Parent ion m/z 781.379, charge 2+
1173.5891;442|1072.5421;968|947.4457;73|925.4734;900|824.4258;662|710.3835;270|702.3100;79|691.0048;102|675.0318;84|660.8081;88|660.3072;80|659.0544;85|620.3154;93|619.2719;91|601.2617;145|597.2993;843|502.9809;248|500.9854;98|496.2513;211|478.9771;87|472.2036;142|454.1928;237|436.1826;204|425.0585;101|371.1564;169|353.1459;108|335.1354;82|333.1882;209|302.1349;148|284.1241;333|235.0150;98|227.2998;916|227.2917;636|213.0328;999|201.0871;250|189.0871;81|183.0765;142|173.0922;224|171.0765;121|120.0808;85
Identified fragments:
120.08 F immonium
171.08 internal-TS-18
173.09 a2
183.08 b2-18
189.09 internal-TS
201.09 b2
284.12 b3-18
302.13 b3
333.19 y3
371.16 b4-18
472.20 b5-18
496.25 y4
597.30 y5
619.27 b6-18
710.38 y6
824.43 y7
925.47 y8
947.45 b9-18
1072.54 y9
1173.59 y10
Hits:
1) EATSTFTNITYRGT | very strong
Molecular formula: C67H104N18O25
Monoisotopic mass: 1560.7420 Da
Intensity explained: 58%
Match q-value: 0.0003
Protein: Integrin beta-3 (ITGB3, P05106)
Position in protein: 775-788
Species: Homo sapiens
Residues the ladder does not order: E1-A2, R12-T14

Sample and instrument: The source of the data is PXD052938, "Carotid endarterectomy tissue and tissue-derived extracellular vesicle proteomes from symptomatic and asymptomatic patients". Sample organism: Homo sapiens. Proteins were proteolysed with trypsin. Fragmentation: HCD; instrument: Orbitrap Exploris 480.